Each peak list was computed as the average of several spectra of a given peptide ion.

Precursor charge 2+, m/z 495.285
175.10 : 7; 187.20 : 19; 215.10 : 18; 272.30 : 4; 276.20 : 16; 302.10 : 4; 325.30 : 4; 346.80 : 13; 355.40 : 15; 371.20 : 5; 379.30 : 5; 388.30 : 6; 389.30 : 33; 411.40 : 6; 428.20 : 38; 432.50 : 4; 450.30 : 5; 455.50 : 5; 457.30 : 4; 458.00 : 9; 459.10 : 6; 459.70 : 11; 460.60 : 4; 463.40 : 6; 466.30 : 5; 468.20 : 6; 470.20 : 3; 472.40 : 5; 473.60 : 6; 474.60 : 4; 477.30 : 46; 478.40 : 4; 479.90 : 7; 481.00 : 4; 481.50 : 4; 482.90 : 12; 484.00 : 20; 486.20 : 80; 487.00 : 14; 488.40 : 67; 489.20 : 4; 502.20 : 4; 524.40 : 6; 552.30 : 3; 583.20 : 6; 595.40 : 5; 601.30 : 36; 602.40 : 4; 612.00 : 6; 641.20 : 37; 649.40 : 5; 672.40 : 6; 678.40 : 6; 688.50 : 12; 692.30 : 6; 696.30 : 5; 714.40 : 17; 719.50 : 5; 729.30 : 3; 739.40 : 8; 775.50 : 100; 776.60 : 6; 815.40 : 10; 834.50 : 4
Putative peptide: DVSSLVITR
Match confidence: 99%
Modifications: none
Fragment ions:
175.10 : 7 [y1]; 187.20 : 19 [a2]; 215.10 : 18 [b2]; 272.30 : 4 [?]; 276.20 : 16 [y2]; 302.10 : 4 [b3]; 325.30 : 4 [?]; 346.80 : 13 [?]; 355.40 : 15 [?]; 371.20 : 5 [?]; 379.30 : 5 [?]; 388.30 : 6 [y7++]; 389.30 : 33 [y3]; 411.40 : 6 [?]; 428.20 : 38 [?]; 432.50 : 4 [?]; 450.30 : 5 [?]; 455.50 : 5 [?]; 457.30 : 4 [?]; 458.00 : 9 [?]; 459.10 : 6 [?]; 459.70 : 11 [?]; 460.60 : 4 [?]; 463.40 : 6 [?]; 466.30 : 5 [?]; 468.20 : 6 [?]; 470.20 : 3 [?]; 472.40 : 5 [?]; 473.60 : 6 [?]; 474.60 : 4 [?]; 477.30 : 46 [?]; 478.40 : 4 [?]; 479.90 : 7 [?]; 481.00 : 4 [?]; 481.50 : 4 [?]; 482.90 : 12 [?]; 484.00 : 20 [?]; 486.20 : 80 [precursor-H2O++]; 487.00 : 14 [?]; 488.40 : 67 [y4]; 489.20 : 4 [y4 13C]; 502.20 : 4 [b5]; 524.40 : 6 [?]; 552.30 : 3 [?]; 583.20 : 6 [?]; 595.40 : 5 [?]; 601.30 : 36 [b6 or y5]; 602.40 : 4 [?]; 612.00 : 6 [?]; 641.20 : 37 [?]; 649.40 : 5 [?]; 672.40 : 6 [?]; 678.40 : 6 [?]; 688.50 : 12 [y6]; 692.30 : 6 [?]; 696.30 : 5 [?]; 714.40 : 17 [b7]; 719.50 : 5 [?]; 729.30 : 3 [?]; 739.40 : 8 [?]; 775.50 : 100 [y7]; 776.60 : 6 [y7 13C]; 815.40 : 10 [b8]; 834.50 : 4 [?]

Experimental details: The sample comes from Schizosaccharomyces pombe. Spectra were acquired by CID fragmentation. MS2 resolution: low (0.5 m/z tolerance).